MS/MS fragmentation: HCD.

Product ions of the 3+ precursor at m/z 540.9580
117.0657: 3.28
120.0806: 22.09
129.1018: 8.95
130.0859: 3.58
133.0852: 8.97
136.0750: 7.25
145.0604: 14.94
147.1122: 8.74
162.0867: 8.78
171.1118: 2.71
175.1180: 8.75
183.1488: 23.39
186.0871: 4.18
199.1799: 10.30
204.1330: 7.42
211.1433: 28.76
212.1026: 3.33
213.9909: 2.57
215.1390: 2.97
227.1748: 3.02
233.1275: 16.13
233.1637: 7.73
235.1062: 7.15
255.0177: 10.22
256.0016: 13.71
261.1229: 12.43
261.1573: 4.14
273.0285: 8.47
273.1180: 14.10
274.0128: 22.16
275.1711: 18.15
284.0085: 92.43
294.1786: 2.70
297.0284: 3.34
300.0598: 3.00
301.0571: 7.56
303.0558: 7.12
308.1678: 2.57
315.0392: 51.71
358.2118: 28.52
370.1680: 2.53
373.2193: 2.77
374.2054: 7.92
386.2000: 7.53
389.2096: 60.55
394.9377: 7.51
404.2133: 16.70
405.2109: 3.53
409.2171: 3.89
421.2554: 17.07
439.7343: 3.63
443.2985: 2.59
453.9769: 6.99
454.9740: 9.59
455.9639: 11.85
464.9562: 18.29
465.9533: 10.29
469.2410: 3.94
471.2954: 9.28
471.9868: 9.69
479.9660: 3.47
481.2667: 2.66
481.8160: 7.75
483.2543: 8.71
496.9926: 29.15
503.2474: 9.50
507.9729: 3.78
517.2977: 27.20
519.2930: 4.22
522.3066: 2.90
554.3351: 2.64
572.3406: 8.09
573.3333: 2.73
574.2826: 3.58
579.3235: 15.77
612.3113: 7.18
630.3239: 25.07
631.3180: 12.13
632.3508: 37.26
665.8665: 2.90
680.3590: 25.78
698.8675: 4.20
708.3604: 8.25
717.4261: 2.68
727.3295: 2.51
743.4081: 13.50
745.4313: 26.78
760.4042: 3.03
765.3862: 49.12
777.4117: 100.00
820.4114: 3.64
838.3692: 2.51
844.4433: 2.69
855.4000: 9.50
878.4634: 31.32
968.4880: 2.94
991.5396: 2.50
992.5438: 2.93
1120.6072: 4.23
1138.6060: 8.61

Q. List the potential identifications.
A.
1. SGQPLFLTPYIEAGK (confidence 0.99)

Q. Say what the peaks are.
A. a2 (117.0657) | immonium F (120.0806) | y1-H2O (129.1018) | y1-NH3 (130.0859) | immonium Y (136.0750) | b2 (145.0604) | y1 (147.1122) | y2 (204.1330) | b3 (273.1180) | y3 (275.1711) | internal-PLF (358.2118) | b4 (370.1680) | internal-PYI (374.2054) | y4-H2O (386.2000) | y7 2+ (389.2096) | y4 (404.2133) | y8 2+ (439.7343) | internal-PLFL (471.2954) | b5 (483.2543) | internal-PYIE (503.2474) | y5 (517.2977) | internal-PLFLT (572.3406) | internal-PYIEA (574.2826) | b6-H2O (612.3113) | b6 (630.3239) | y12-H2O 2+ (665.8665) | y6 (680.3590) | b7 (743.4081) | y7 (777.4117) | b8 (844.4433) | y8 (878.4634) | y9 (991.5396) | y9 isotope (992.5438) | y10-H2O (1120.6072) | y10 (1138.6060)